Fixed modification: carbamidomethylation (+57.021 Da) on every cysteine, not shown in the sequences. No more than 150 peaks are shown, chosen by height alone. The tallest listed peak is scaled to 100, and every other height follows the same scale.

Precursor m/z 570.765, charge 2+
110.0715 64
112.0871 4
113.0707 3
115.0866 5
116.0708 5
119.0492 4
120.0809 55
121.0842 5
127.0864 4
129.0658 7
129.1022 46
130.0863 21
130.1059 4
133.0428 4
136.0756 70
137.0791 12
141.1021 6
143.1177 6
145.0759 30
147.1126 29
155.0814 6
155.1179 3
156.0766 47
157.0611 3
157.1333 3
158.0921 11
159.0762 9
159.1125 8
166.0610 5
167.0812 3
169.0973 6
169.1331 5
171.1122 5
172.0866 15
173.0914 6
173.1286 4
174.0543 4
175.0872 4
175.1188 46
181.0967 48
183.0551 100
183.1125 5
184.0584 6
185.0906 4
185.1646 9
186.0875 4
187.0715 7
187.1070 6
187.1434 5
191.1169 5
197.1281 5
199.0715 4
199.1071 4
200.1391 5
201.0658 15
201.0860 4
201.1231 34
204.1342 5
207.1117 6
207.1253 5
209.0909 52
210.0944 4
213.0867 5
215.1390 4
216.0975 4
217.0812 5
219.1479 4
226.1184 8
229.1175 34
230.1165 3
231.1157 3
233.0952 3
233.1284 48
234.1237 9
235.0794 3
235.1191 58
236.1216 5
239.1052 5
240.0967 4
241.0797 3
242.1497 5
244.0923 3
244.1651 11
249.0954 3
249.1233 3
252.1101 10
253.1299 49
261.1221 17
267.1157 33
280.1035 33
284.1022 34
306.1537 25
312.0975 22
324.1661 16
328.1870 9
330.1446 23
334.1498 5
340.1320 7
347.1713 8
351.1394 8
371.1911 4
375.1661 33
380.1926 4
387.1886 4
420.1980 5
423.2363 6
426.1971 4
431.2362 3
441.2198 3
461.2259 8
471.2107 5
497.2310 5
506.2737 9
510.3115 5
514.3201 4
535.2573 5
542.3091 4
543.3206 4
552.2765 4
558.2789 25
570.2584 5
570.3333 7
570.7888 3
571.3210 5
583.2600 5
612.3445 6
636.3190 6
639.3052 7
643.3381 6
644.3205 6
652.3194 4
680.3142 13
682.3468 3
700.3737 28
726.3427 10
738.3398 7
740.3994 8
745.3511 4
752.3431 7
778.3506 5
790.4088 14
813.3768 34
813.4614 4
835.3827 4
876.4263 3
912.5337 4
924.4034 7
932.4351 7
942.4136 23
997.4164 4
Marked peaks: y1 = 156.08, y2 = 253.13, y3 = 324.17, y4 = 461.23, y5 = 558.28, y7 = 835.38, y8 = 932.44, b2 = 209.09, y2-H2O = 235.12, y3-H2O = 306.15, a2 = 181.10, int(PYN) = 375.17, int(NPHA) = 420.20, int(PYNPHA) = 680.31, imm. H = 110.07, imm. Y = 136.08, imm. Y iso1 = 137.08, b2 iso1 = 210.09, y2-H2O iso1 = 236.12
Top hit: [Gln->pyro-Glu]-QPPYNPHAPH, confident, 99%
Modified residues: cyclisation to pyroglutamate on the N-terminus
Calculated mass: 1139.5148 Da
Bonds covered: 7 of 9
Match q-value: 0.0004
Observed mass: 1139.515 Da
Stretches of unproven order: Q1-P2, Y4-N5

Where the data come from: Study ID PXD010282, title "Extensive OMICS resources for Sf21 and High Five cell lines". Species listed for the study: Spodoptera frugiperda and Trichoplusia ni. Conditions of this sample: strain: Sf21; material: cells; extract: tryptic peptides, high pH reversed-phase prefractionated; method: MaxQuant Andromeda peak list, HCD FTMS. Protease for the digest: trypsin. Processing: isotope clusters collapsed and converted to charge 1; other peaks left as measured.